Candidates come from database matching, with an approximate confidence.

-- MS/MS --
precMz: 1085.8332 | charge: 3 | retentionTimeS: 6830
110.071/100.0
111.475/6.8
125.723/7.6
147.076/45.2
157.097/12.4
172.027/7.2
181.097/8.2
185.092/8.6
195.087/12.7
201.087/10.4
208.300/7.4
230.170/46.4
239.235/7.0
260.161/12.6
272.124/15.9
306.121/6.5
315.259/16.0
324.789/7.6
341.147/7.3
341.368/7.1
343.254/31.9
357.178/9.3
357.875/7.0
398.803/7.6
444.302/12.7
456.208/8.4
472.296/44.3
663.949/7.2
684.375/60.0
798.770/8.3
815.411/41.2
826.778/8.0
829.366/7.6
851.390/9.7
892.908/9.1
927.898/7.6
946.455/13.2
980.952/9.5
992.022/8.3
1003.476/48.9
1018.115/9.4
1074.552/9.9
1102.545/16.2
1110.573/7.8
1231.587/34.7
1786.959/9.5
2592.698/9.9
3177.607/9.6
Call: (tmt)-IEPDMMGVEHGFETASHEGEAGPSAEALQ, 0.90
PTMs: a TMT 6/10/11-plex tag on the N-terminus
Calculated mass: 3254.4699 Da
Precursor error: +2.4 ppm
Share of listed intensity explained: 77%
Measured neutral mass: 3254.478 Da
Residues the ladder does not order: P3-D4, H10-E13, T14-S16, H17-A27
Fragment assignments: 110.071 is immonium H; 684.375 is b4+; 1003.476 is b7+; 230.170 is cleaved tag; 147.076 is y1+; 472.296 is b2+; 815.411 is b5+; 1231.587 is b9+; 343.254 is b1+; 1102.545 is b8+; 315.259 is a1+; 272.124 is int. AEA; 946.455 is b6+; 195.087 is int. HG; 444.302 is a2+; 260.161 is y2+; 157.097 is int. GV; 201.087 is int. EA; 1074.552 is a8+; 851.390 is b13++; 980.952 is b16++; 892.908 is b14-H2O++; 185.092 is int. PS; 456.208 is int. PSAEA

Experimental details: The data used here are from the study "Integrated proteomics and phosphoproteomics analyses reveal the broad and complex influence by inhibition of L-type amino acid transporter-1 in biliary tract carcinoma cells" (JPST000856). Sample organism: Homo sapiens. Recorded for this sample: strain: KKU-100; material: biliary tract cancer cells; extract: whole proteome. For digestion, trypsin was used. Acquisition instrument: Q Exactive.